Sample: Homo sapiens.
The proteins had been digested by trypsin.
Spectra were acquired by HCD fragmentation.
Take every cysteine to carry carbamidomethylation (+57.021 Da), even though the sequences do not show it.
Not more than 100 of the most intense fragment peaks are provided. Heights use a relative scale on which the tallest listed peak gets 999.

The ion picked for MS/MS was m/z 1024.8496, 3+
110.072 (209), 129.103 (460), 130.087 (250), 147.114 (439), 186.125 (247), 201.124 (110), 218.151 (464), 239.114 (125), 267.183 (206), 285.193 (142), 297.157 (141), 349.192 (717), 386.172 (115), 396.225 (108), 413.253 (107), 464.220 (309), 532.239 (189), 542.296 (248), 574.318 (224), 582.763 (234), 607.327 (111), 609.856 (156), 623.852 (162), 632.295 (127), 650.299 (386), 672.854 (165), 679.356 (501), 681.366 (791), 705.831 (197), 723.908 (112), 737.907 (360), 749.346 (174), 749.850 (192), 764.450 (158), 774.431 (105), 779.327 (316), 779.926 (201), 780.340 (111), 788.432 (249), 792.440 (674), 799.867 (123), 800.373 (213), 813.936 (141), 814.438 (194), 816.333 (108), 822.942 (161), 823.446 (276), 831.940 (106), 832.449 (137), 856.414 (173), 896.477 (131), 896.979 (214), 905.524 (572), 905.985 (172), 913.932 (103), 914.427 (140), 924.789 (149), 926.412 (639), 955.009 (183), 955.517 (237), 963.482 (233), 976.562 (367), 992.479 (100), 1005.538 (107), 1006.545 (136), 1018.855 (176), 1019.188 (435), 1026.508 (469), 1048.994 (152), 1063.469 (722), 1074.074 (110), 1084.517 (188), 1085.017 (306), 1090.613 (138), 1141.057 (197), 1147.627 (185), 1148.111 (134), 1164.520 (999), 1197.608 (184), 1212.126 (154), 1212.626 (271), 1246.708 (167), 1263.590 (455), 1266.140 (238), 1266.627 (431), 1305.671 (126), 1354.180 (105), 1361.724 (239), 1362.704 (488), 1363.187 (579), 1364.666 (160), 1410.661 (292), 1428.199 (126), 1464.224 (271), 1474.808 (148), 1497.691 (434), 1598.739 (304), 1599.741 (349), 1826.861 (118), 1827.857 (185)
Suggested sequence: GKVQEHLLANGVDLTSFVTHFEWDMAK - secure
Mass error: +3.1 ppm | Explained intensity: 79% | Backbone bonds with an ion: 24 of 26 | Residues the ladder does not order: G1-K2, F21-E22
Peak labels:
| m/z | ion |
|---|---|
| 110.07 | immonium H |
| 129.10 | y1-H2O |
| 130.09 | y1-NH3 |
| 147.11 | y1 |
| 186.13 | b2 |
| 201.12 | y2-NH3 |
| 218.15 | y2 |
| 239.11 | TH internal |
| 267.18 | b3-H2O |
| 285.19 | b3 |
| 349.19 | y3 |
| 396.23 | b4-NH3 |
| 413.25 | b4 |
| 464.22 | y4 |
| 532.24 | y8^2+ |
| 542.30 | b5 |
| 574.32 | b11^2+ |
| 582.76 | y9^2+ |
| 623.85 | b12^2+ |
| 632.30 | y10^2+ |
| 650.30 | y5 |
| 672.85 | b13-NH3^2+ |
| 679.36 | b6 |
| 681.37 | b13^2+ |
| 705.83 | y11^2+ |
| 737.91 | b14^2+ |
| 749.35 | y12^2+ |
| 749.85 | y12^2+ isotope |
| 764.45 | a7 |
| 774.43 | b7-H2O |
| 779.93 | b15-NH3^2+ |
| 788.43 | b15^2+ |
| 792.44 | b7 |
| 799.87 | y13^2+ |
| 800.37 | y13^2+ isotope |
| 822.94 | b16-H2O^2+ |
| 823.45 | b16-H2O^2+ isotope |
| 856.41 | y14^2+ |
| 896.48 | b17-H2O^2+ |
| 896.98 | b17-H2O^2+ isotope |
| 905.52 | b8 |
| 913.93 | y15^2+ |
| 914.43 | y15^2+ isotope |
| 926.41 | y7 |
| 955.01 | b18^2+ |
| 955.52 | b18^2+ isotope |
| 976.56 | b9 |
| 1005.54 | b19^2+ |
| 1018.86 | prec-H2O^3+ |
| 1019.19 | prec-H2O^3+ isotope |
| 1048.99 | y18^2+ |
| 1063.47 | y8 |
| 1074.07 | b20^2+ |
| 1084.52 | y19^2+ |
| 1085.02 | y19^2+ isotope |
| 1090.61 | b10 |
| 1141.06 | y20^2+ |
| 1147.63 | b11 |
| 1164.52 | y9 |
| 1197.61 | y21^2+ |
| 1212.13 | b22^2+ |
| 1212.63 | b22^2+ isotope |
| 1263.59 | y10 |
| 1266.14 | y22^2+ |
| 1354.18 | b24-NH3^2+ |
| 1361.72 | b13 |
| 1410.66 | y11 |
| 1428.20 | b25^2+ |
| 1474.81 | b14 |
| 1497.69 | y12 |
| 1598.74 | y13 |
| 1599.74 | y13 isotope |
| 1826.86 | y15 |
| 1827.86 | y15 isotope |